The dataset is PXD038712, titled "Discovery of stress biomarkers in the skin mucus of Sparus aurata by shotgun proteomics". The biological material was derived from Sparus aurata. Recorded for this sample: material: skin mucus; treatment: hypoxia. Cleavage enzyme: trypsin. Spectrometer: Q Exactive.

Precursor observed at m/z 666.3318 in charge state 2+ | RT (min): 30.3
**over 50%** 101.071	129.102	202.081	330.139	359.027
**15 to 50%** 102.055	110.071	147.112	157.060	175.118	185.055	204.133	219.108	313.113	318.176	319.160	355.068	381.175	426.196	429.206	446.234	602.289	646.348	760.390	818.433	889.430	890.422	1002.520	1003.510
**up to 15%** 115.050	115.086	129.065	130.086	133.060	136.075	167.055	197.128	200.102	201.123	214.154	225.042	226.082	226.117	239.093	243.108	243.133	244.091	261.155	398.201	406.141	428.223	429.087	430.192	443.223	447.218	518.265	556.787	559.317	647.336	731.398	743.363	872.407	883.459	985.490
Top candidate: SNQLENSIQNGK (99%)
Mods: none
Calculated monoisotopic mass: 1330.6477 Da
Precursor error: +1.0 ppm
Matched intensity: 51%
Bond coverage: 10 of 11
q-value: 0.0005
Species: Sparus aurata
Measured neutral mass: 1330.649 Da
Order not fixed by the main ion series: S1-N2
Peak labels: 101.071 is Imm-Q | 102.055 is Imm-E | 129.102 is y1-18 | 130.086 is y1-17 | 147.112 is y1 | 185.055 is b2-17 | 202.081 is b2 | 204.133 is y2 | 313.113 is b3-17 | 318.176 is y3 | 330.139 is b3 | 426.196 is b4-17 | 428.223 is y4-18 | 429.206 is y4-17 | 443.223 is b4 | 446.234 is y4 | 556.787 is y10-18^2+ | 559.317 is y5 | 646.348 is y6 | 743.363 is y7-17 | 760.390 is y7 | 872.407 is y8-17 | 889.430 is y8 | 985.490 is y9-17 | 1002.520 is y9